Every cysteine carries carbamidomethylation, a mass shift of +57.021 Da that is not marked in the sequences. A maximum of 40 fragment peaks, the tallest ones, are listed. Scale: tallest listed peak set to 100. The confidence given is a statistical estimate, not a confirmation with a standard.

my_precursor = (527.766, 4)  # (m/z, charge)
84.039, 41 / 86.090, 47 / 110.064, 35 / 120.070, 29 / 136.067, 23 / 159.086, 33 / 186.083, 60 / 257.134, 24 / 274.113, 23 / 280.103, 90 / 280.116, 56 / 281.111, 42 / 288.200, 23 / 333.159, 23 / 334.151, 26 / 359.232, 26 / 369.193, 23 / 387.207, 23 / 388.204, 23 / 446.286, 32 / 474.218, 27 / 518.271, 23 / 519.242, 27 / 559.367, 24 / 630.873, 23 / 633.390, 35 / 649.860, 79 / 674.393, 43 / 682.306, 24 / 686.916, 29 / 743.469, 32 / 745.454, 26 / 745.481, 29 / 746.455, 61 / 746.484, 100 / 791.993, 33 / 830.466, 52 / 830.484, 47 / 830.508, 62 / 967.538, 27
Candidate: ANFWYQPSFHGVDLSALR (high)
PTMs: none | Elemental formula: C99H138N26O26 | Share of listed intensity explained: 21% | From protein: Histone-arginine methyltransferase CARM1 (CARM1, Q86X55) | Protein's organism: Homo sapiens
Assigned peaks: y2 +LR at 288.200 | y5 +LSA at 559.367 | y6 +D at 674.393 | y8 +GV at 830.466 | y9 +H at 967.538 | y12(2+) +PSF at 649.860 | b3 +ANF at 333.159 | b4 +W at 519.242 | b5 +Y at 682.306

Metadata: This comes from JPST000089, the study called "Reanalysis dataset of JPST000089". Species of origin: Homo sapiens. Recorded for this sample: strain: TIG-120; material: dermal fibroblast cells. Proteins were cut into peptides with trypsin. These spectra were measured on TripleTOF 5600.